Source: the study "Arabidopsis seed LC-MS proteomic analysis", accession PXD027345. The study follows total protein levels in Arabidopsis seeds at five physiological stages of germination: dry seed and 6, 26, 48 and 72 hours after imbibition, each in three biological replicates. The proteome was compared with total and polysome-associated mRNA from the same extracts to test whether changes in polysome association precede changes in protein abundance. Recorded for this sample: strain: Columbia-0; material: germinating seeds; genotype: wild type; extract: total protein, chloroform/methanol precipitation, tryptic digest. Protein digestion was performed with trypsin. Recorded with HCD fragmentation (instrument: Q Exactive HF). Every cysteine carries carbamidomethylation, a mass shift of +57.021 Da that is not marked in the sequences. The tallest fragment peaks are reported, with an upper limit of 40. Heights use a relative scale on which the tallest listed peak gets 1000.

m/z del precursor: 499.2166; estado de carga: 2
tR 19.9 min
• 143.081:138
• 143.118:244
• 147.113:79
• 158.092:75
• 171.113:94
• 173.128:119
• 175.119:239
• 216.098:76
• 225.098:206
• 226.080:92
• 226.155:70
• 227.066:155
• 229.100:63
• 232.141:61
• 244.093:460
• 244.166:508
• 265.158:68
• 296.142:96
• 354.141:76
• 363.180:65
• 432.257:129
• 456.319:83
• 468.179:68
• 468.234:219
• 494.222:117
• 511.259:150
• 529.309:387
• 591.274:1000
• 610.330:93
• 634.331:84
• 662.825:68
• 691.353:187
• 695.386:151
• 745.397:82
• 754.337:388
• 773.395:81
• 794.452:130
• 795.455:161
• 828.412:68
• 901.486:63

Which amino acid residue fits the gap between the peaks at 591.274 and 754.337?
Gap of 163.063 observed, consistent with residue mass 163.063 for tyrosine (Y).

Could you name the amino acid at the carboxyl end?
Arginine [R].

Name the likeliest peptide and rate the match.
* DQYPMMGR, confident, 99%

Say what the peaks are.
175.119 is y1, 232.141 is y2, 363.180 is y3, 494.222 is y4, 591.274 is y5, 296.142 is y5(2+), 754.337 is y6, 244.093 is b2, 158.092 is y1-NH3, 226.080 is b2-H2O, 227.066 is b2-NH3, 216.098 is a2, 229.100 is PM internal

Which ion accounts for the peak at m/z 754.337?
The m/z 754.337 peak is y6, meaning the last 6 residues (YPMMGR), charge 1+.

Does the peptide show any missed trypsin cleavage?
No, none.

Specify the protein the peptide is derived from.
Oleosin 18.5 kDa (At4g25140, P29525), residues 16 to 23; it is shared, with other genes numbering 1.

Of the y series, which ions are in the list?
y1, y2, y3, y4, y5 and y6.